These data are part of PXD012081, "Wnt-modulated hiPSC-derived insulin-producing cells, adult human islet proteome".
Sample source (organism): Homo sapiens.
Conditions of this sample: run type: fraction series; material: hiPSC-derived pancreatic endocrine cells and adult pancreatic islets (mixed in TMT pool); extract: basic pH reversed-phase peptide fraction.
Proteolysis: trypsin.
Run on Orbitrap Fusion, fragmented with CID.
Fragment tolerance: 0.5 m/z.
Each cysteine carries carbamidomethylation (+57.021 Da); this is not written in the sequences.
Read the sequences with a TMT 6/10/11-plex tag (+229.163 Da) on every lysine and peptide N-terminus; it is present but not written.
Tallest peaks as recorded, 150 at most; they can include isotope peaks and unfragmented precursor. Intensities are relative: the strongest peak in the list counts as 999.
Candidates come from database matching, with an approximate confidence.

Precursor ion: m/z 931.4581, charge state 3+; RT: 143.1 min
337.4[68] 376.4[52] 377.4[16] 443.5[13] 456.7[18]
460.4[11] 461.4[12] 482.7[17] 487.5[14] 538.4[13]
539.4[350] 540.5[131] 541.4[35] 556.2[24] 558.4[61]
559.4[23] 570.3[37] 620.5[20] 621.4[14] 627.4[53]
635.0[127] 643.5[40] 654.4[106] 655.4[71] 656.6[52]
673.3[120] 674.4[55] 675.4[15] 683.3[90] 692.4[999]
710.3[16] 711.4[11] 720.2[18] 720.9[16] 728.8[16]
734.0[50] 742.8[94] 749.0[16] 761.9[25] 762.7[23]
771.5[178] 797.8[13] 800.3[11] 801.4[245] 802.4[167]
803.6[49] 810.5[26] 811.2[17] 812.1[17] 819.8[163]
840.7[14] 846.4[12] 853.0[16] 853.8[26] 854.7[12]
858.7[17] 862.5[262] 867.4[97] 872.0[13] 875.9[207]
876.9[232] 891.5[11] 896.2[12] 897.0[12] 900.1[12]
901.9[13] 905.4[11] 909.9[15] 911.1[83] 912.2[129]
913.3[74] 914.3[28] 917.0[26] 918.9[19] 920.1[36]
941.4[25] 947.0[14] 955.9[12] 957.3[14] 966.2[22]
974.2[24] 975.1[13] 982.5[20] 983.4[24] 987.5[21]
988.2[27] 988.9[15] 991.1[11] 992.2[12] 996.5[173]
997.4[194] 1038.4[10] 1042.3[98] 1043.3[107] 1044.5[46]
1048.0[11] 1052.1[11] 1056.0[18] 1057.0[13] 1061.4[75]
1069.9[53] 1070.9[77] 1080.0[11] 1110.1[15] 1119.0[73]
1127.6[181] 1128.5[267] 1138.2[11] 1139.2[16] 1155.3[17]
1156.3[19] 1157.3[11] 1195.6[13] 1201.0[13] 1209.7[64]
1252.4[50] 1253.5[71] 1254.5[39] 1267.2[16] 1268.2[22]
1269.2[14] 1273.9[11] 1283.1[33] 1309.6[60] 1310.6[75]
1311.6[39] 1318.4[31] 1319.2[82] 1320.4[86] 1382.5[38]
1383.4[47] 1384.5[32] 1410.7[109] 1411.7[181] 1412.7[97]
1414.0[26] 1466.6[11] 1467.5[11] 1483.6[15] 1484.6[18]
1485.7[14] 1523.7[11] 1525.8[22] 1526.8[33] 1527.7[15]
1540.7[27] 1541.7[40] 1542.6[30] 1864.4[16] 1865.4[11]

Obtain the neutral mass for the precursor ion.
Neutral mass = 3 × (m/z − 1.00728) = 2791.352 Da.

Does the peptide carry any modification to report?
Nope.

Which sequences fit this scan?
#1 GRDDCGTFEDTGPLLQFDYK - 0.99

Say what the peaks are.
539.4 [y2] | 801.4 [y4] | 875.9 [b14^2+] | 1127.6 [b18^2+] | 996.5 [b16^2+] | 819.8 [b13^2+] | 540.5 [y2 iso1] | 673.3 [b4] | 1410.7 [y10] | 654.4 [y3] | 683.3 [b10-NH3^2+ or b10-H2O^2+] | 1253.5 [y19^2+] | 558.4 [b3] | 1309.6 [y9] | 674.4 [b4 iso1] | 1069.9 [b17^2+] | 376.4 [y1] | 1382.5 [b10] | 1540.7 [b12] | 761.9 [b12-H2O^2+] | 559.4 [b3 iso1] | 1525.8 [y11] | 987.5 [b16-H2O^2+] | 377.4 [y1 iso1]

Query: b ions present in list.
b3, b4, b10, b12, b13, b14, b16, b17 and b18.